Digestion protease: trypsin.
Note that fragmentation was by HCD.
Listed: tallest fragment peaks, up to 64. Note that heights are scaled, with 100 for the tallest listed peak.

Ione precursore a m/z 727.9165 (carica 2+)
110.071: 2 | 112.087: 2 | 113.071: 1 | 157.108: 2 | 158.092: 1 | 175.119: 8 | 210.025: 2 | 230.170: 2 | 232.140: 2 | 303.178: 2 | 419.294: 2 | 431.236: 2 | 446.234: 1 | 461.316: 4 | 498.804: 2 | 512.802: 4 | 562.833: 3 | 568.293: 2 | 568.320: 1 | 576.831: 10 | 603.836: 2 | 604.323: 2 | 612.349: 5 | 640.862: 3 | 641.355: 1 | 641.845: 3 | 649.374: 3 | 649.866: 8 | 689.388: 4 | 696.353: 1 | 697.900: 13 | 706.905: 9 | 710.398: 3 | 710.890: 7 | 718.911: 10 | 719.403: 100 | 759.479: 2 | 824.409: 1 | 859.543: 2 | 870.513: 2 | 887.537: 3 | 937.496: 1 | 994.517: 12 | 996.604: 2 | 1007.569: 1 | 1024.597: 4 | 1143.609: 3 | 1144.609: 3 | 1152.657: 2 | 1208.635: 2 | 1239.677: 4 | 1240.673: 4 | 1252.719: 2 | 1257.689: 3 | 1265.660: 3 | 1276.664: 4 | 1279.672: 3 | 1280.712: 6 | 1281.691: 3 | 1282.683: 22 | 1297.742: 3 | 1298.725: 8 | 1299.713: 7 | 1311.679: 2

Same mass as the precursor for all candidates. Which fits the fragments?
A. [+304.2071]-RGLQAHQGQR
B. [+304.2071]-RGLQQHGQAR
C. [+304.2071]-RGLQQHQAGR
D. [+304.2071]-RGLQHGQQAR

Answer: C

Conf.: near certain
Fragment annotation:
719.403	parent-NH3 2+
994.517	y9
576.831	b7 2+
718.911	parent-H2O 2+
175.119	y1
1280.712	b9
612.349	b8 2+
461.316	b1
512.802	b6 2+
1024.597	b6
887.537	b5
640.862	b9 2+
112.087	immonium R-NH3
1252.719	a9
110.071	immonium H
759.479	b4
870.513	b5-NH3
431.236	y4
568.293	y5
232.140	y2
157.108	y1-H2O
996.604	a6
859.543	a5
303.178	y3
1152.657	b7
603.836	b8-NH3 2+
568.320	b7-NH3 2+
824.409	y7
696.353	y6
1007.569	b6-NH3
937.496	y8
158.092	y1-NH3